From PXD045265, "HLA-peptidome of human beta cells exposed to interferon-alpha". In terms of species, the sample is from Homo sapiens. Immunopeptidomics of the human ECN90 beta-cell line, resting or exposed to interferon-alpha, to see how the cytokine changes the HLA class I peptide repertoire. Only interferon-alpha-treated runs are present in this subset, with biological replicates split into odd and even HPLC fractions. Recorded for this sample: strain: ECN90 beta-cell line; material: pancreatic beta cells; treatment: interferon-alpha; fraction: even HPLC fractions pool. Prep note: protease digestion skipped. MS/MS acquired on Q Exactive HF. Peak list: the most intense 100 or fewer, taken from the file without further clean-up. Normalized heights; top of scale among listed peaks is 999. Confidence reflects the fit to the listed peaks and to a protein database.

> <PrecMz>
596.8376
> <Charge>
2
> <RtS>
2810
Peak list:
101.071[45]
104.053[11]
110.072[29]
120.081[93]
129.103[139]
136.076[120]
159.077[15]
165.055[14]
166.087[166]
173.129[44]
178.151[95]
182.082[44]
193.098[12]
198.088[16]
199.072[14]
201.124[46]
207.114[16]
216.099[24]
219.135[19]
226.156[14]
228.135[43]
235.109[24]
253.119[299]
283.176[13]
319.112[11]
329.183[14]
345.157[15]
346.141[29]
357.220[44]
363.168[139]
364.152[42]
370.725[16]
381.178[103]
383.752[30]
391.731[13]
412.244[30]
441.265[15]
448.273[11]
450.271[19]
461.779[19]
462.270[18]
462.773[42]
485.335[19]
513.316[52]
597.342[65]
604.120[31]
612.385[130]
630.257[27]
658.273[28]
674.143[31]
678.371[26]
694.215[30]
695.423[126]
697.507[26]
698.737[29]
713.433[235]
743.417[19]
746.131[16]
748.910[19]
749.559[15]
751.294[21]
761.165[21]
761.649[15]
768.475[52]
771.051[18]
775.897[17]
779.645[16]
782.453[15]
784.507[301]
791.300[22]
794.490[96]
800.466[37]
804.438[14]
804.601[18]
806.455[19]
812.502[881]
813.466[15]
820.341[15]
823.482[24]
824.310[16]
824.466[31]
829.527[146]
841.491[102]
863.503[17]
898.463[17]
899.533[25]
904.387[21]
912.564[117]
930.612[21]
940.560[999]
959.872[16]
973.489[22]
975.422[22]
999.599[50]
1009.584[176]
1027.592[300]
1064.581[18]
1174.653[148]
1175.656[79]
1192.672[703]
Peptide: KRLDVTVQSF (0.99)
Modified residues: none
Intensity explained: 71%
Backbone bonds with an ion: 7 of 9
Neutral mass: 1191.661 Da
Order not fixed by the main ion series: R2-D4
Annotation: 166.087 [y1] | 253.119 [y2] | 381.178 [y3] | 1064.581 [y9] | 513.316 [b4] | 612.385 [b5] | 713.433 [b6] | 357.220 [b6²⁺] | 812.502 [b7] | 940.560 [b8] | 1027.592 [b9] | 235.109 [y2-H2O] | 363.168 [y3-H2O] | 364.152 [y3-NH3] | 695.423 [b6-H2O] | 794.490 [b7-H2O] | 461.779 [b8-H2O²⁺] | 462.270 [b8-NH3²⁺] | 1009.584 [b9-H2O] | 784.507 [a7] | 912.564 [a8] | 999.599 [a9] | 1192.672 [precursor] | 173.129 [VT-CO internal] | 198.088 [QS-H2O internal] | 201.124 [VT internal] | 216.099 [QS internal] | 228.135 [VQ internal] | 329.183 [TVQ internal] | 101.071 [imm. Q] | 120.081 [imm. F]